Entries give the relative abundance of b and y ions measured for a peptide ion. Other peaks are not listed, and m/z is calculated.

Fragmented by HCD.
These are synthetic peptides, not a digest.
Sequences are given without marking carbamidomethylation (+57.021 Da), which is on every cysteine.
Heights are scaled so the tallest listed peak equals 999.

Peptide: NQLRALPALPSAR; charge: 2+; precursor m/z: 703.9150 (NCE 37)
175.119	779	y(1)
243.109	519	b(2)
246.156	60	y(2)
356.193	90	b(3)
430.241	310	y(4)
432.756	70	b(8)^2
512.294	90	b(4)
614.362	60	y(6)
696.415	180	b(6)
711.415	999	y(7)
824.499	300	y(8)
864.505	350	b(8)
895.536	490	y(9)
977.589	699	b(9)
1232.711	70	b(12)

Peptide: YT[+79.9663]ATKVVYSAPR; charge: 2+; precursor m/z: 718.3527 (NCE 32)
175.119	40	y(1)
272.172	80	y(2)
343.209	70	y(3)
430.241	190	y(4)
460.272	90	y(8)^2
510.795	60	y(9)^2
546.314	80	y(10)^2
593.304	599	y(5)
692.373	999	y(6)
791.441	899	y(7)
919.536	280	y(8)
1020.584	310	y(9)
1091.621	80	y(10)

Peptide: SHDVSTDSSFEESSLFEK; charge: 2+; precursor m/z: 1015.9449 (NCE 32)
147.113	90	y(1)
225.098	869	b(2)
276.155	110	y(2)
340.125	999	b(3)
423.224	180	y(3)
439.194	320	b(4)
526.226	60	b(5)
536.308	80	y(4)
623.340	110	y(5)
710.372	150	y(6)
742.300	80	b(7)
839.415	50	y(7)
916.364	70	b(9)
968.457	60	y(8)
1115.526	50	y(9)
1289.590	120	y(11)
1404.617	90	y(12)
1505.664	80	y(13)
1592.696	160	y(14)
1691.765	50	y(15)
1806.792	90	y(16)

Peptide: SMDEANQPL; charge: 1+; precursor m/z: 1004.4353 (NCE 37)
132.102	180	y(1)
219.080	500	b(2)
229.155	859	y(2)
334.107	999	b(3)
463.149	290	b(4)
534.186	130	b(5)
648.229	70	b(6)
776.288	50	b(7)

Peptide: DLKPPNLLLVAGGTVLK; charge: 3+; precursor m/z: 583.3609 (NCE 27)
147.113	50	y(1)
229.118	60	b(2)
260.197	50	y(2)
333.184	40	b(6)^2
357.213	20	b(3)
359.265	20	y(3)
372.734	80	y(8)^2
389.727	310	b(7)^2
429.276	40	y(9)^2
446.269	400	b(8)^2
460.313	20	y(4)
502.811	290	b(9)^2
517.334	90	y(5)
552.345	90	b(10)^2
574.356	789	y(6)
587.863	20	b(11)^2
645.393	999	y(7)
665.362	250	b(6)
696.435	50	y(14)^2
744.461	759	y(8)
760.482	70	y(15)^2
778.446	599	b(7)
857.545	490	y(9)
891.530	470	b(8)
970.630	40	y(10)
1004.614	230	b(9)
1103.682	10	b(10)

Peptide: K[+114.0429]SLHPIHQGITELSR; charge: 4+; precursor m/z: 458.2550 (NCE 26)
175.119	60	y(1)
188.121	20	y(3)^2
262.151	200	y(2)
290.664	60	b(4)^2
303.166	160	y(5)^2
352.530	240	b(8)^3
371.537	170	b(9)^3
375.235	370	y(3)
409.232	50	b(10)^3
417.567	100	y(11)^3
442.914	40	b(11)^3
452.248	80	y(8)^2
463.253	40	y(12)^3
464.262	80	b(7)^2
485.928	20	b(12)^3
500.948	20	y(13)^3
504.278	440	y(4)
520.778	120	y(9)^2
528.291	350	b(8)^2
529.958	60	y(14)^3
556.802	290	b(9)^2
577.320	30	y(10)^2
580.320	90	b(4)
605.325	999	y(5)
613.344	80	b(10)^2
625.846	360	y(11)^2
694.376	50	y(12)^2
718.409	80	y(6)
728.389	30	b(12)^2
750.918	10	y(13)^2
775.431	160	y(7)
790.457	20	b(6)
794.434	70	y(14)^2
903.489	50	y(8)
1040.548	20	y(9)
1250.685	10	y(11)

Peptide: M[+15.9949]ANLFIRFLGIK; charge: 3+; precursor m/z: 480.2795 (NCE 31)
147.113	879	y(1)
219.080	280	b(2)
260.197	110	y(2)
317.218	270	y(3)
333.123	90	b(3)
367.240	370	y(6)^2
423.782	589	y(7)^2
430.302	80	y(4)
431.734	70	b(7)^2
497.316	829	y(8)^2
553.858	569	y(9)^2
577.371	150	y(5)
610.879	999	y(10)^2
646.398	709	y(11)^2
733.472	110	y(6)
846.556	130	y(7)
993.624	160	y(8)
1179.634	80	b(10)

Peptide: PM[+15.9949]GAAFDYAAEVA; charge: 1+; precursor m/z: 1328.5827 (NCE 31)
245.095	559	b(2)
302.117	260	b(3)
373.154	789	b(4)
444.191	709	b(5)
591.260	450	b(6)
706.286	999	b(7)
869.350	220	b(8)
940.387	280	b(9)
1011.424	190	b(10)
1140.467	260	b(11)

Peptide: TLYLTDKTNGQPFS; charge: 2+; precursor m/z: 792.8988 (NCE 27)
215.139	340	b(2)
253.118	130	y(2)
350.171	999	y(3)
378.202	310	b(3)
491.286	50	b(4)
592.334	20	b(5)
618.317	50	b(11)^2
666.843	30	b(12)^2
707.361	20	b(6)
750.342	20	y(7)
878.437	30	y(8)
936.504	30	b(8)
993.464	80	y(9)
1050.547	30	b(9)
1094.511	210	y(10)
1107.568	40	b(10)
1207.595	110	y(11)
1235.627	330	b(11)
1370.659	90	y(12)

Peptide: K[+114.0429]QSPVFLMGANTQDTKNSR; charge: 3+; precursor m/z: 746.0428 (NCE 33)
175.119	250	y(1)
262.151	90	y(2)
371.204	360	b(2)
376.194	140	y(3)
401.216	140	b(6)^2
457.758	110	b(7)^2
458.236	440	b(3)
475.239	120	y(8)^2
504.289	90	y(4)
532.260	100	y(9)^2
596.289	170	y(11)^2
605.337	430	y(5)
654.357	250	b(5)
661.810	230	y(12)^2
718.352	220	y(13)^2
720.363	360	y(6)
791.886	360	y(14)^2
801.425	460	b(6)
841.420	100	y(15)^2
848.422	370	y(7)
889.946	320	y(16)^2
914.509	320	b(7)
933.462	470	y(17)^2
949.470	340	y(8)
1063.513	480	y(9)
1134.550	240	y(10)
1173.609	90	b(10)
1191.571	999	y(11)
1322.612	649	y(12)
1435.696	140	y(13)

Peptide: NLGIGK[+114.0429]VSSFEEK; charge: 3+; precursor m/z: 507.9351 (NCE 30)
147.113	220	y(1)
228.134	470	b(2)
276.155	190	y(2)
285.156	190	b(3)
320.153	20	y(5)^2
363.669	30	y(6)^2
398.240	40	b(4)
405.198	70	y(3)
534.272	180	y(8)^2
552.266	170	y(4)
562.783	380	y(9)^2
619.325	150	y(10)^2
639.298	370	y(5)
647.836	260	y(11)^2
697.399	40	b(6)
704.378	90	y(12)^2
726.330	999	y(6)
825.399	599	y(7)
1067.537	50	y(8)
1124.558	170	y(9)